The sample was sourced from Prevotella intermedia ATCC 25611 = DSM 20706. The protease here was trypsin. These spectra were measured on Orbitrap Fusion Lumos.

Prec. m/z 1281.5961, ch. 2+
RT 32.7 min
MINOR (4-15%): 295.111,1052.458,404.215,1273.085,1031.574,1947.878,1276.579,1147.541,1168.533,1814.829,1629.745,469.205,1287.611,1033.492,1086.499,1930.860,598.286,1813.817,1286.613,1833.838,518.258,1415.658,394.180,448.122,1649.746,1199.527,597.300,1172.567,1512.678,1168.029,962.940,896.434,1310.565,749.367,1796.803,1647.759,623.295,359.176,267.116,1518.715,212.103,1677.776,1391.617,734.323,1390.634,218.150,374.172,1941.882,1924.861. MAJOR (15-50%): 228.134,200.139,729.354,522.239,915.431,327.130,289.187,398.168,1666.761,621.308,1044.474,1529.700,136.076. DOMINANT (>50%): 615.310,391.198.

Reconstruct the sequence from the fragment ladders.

Charge 2+ and m/z 1281.5961 put the neutral mass of the precursor at 2561.178 Da.

Reading the y ions from the C-terminus, with water plus a proton (19.018) as the start:
y2 218.150: +199.132 = a gap that could be A + K
y3 289.187: +71.037 = A
y4 404.215: +115.028 = D
y5 518.258: +114.043 = N
y6 615.310: +97.052 = P
y7 729.354: +114.044 = N
y8 915.431: +186.077 = W
y9 1044.474: +129.043 = E
y10 1172.567: +128.093 = K
y11 1286.613: +114.046 = N
y12 1415.658: +129.045 = E
y13 1529.700: +114.042 = N
y14 1666.761: +137.061 = H
y15 1813.817: +147.056 = F
y16 1941.882: +128.065 = Q
From the last y ion to the intact peptide (MH+): 620.30 = an unresolved gap

The b series is read from the N-terminus and starts from a proton (1.007):
b2 228.134: +227.127 = a gap that could be A + R, or L/I + N, or Q + V
b3 391.198: +163.064 = Y
b4 522.239: +131.041 = M
b5 621.308: +99.069 = V
b6 749.367: +128.059 = Q
b7 896.434: +147.067 = F
b8 1033.492: +137.058 = H
b9 1147.541: +114.049 = N
b10 1276.579: +129.038 = E
b12 1518.715: +242.136 = a gap that could be E + L/I, or K + N
b13 1647.759: +129.044 = E
b14 1833.838: +186.079 = W
b15 1947.878: +114.040 = N

These singly charged ions give only part of the sequence: [227.127]YMVQFHNENKEWNPNDA[199.132].

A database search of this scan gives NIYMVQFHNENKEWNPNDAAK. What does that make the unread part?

NI weighs 227.127, for the gap of 227.127.
AK weighs 199.132, for the gap of 199.132.
Peptide mass: 2561.176 Da (calculated).

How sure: 99%
Fragment annotation: y2 (218.150); y3 (289.187); y4 (404.215); y5 (518.258); y6 (615.310); y7 (729.354); y8 (915.431); y9 (1044.474); y10 (1172.567); y11 (1286.613); y12 (1415.658); y13 (1529.700); y14 (1666.761); y15 (1813.817); y16 (1941.882); y18++ (1086.499); y19++ (1168.029); b2 (228.134); b3 (391.198); b4 (522.239); b5 (621.308); b6 (749.367); b7 (896.434); b8 (1033.492); b9 (1147.541); b10 (1276.579); b12 (1518.715); b13 (1647.759); b14 (1833.838); b15 (1947.878); y6-H2O (597.300); y6-NH3 (598.286); y13-NH3 (1512.678); y15-NH3 (1796.803); y16-NH3 (1924.861); y16-NH3++ (962.940); b3-NH3 (374.172); b13-H2O (1629.745); b15-NH3 (1930.860); b20-H2O++ (1199.527); a2 (200.139); precursor-NH3++ (1273.085); internal NP (212.103); internal YM-CO (267.116); internal YM (295.111); internal PND (327.130); internal MVQ (359.176); internal YMV (394.180); internal PNDA (398.168); internal PNDAA (469.205); immonium Y (136.076); y19++ 13C (1168.533); y11 13C (1287.611); y15 13C (1814.829)